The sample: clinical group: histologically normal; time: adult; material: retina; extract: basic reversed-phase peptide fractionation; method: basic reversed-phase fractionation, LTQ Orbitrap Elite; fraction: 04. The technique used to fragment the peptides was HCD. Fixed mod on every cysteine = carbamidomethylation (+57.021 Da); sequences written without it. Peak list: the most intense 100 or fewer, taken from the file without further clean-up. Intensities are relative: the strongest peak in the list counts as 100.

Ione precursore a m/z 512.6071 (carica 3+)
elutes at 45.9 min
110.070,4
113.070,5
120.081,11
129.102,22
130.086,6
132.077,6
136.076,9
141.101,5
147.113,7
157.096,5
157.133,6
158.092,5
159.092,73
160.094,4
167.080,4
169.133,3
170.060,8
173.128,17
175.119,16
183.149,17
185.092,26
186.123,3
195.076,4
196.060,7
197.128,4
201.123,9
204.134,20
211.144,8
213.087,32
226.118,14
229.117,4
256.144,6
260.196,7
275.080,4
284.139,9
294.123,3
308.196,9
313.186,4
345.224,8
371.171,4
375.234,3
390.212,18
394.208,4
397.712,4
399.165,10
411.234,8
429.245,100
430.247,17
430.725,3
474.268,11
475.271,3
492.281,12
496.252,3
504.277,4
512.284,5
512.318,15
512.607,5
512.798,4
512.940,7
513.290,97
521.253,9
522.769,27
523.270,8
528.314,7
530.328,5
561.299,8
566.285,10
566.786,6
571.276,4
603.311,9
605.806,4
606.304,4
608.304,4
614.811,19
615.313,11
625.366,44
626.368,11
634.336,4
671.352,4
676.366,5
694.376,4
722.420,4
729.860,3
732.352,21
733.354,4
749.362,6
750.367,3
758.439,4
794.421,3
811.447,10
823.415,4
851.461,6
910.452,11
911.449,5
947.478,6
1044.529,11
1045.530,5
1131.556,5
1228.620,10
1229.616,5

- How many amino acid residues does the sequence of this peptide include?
  Residue count: 14.

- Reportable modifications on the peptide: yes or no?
  No, nothing to report.

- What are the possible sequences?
  PPLPSPSKEEEGLR, near certain

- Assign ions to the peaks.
  158.09 [y1-NH3] | 175.12 [y1] | 308.20 [b3] | 313.19 [internal-PSK] | 345.22 [y3] | 430.73 [y7(2+)] | 474.27 [y4] | 475.27 [y4+i] | 492.28 [b5] | 512.61 [p(3+)] | 512.94 [p(3+)+i] | 522.77 [y9(2+)] | 523.27 [y9(2+)+i] | 566.29 [y10(2+)] | 566.79 [y10(2+)+i] | 603.31 [y5] | 605.81 [y11-H2O(2+)] | 606.30 [y11-H2O(2+)+i] | 614.81 [y11(2+)] | 615.31 [y11(2+)+i] | 671.35 [y12(2+)] | 676.37 [b7] | 732.35 [y6] | 733.35 [y6+i] | 947.48 [y8] | 1044.53 [y9] | 1045.53 [y9+i] | 1131.56 [y10] | 1228.62 [y11] | 1229.62 [y11+i]